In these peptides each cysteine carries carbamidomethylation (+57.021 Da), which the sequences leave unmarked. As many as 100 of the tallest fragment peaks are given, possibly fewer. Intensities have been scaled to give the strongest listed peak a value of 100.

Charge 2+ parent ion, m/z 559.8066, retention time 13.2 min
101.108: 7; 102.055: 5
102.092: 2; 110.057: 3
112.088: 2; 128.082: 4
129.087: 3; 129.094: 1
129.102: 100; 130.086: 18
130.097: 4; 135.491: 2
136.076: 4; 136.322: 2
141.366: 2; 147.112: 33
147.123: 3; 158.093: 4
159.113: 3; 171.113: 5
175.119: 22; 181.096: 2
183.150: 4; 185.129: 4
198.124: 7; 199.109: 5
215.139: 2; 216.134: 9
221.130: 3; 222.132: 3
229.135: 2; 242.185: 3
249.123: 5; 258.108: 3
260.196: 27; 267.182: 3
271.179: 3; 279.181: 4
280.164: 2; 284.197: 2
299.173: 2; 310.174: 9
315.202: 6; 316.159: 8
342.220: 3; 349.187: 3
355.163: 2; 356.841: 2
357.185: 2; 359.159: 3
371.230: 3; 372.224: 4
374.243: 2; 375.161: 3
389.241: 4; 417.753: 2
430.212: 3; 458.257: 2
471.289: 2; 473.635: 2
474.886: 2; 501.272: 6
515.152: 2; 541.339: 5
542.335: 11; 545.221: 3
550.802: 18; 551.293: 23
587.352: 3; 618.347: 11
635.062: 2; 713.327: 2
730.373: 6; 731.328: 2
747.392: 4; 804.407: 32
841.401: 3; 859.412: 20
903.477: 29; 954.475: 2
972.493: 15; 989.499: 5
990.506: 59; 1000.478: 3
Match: KSVGETQELK
Certainty: confident
Modified residues: none
Calculated monoisotopic mass: 1117.5979 Da
Precursor mass error: +0.7 ppm
Matched intensity: 71%
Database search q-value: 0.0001
Measured neutral mass: 1117.599 Da
Residues the ladder does not order: T6-Q7
Fragment assignments: a1 at 101.108, Imm-E at 102.055, y1-H2O at 129.102, y1-NH3 at 130.086, y1 at 147.112, b2-H2O at 198.124, b2-NH3 at 199.109, b2 at 216.134, y2-H2O at 242.185, internal QE at 258.108, y2 at 260.196, b3 at 315.202, internal ETQ at 359.159, y3-H2O at 371.230, b4 at 372.224, y3 at 389.241, b8²⁺ at 430.212, b5 at 501.272, p-H2O²⁺ at 550.802, p-NH3²⁺ at 551.293, y5 at 618.347, b7 at 730.373, y6 at 747.392, y7 at 804.407, b8-H2O at 841.401, b8 at 859.412, y8 at 903.477, b9-H2O at 954.475, b9 at 972.493, y9 at 990.506

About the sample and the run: Derived from Marchantia polymorpha. Recorded for this sample: run type: fraction series; material: thallus with rhizoids; pooled conditions: Tak-1, Tak-2, Mpfer-1, Mpmri-1; extract: strong cation exchange fractionation; fraction: SCX fraction 7. Enzymatic digestion was performed using trypsin. The spectra come from Q Exactive Plus, and fragmentation was by HCD.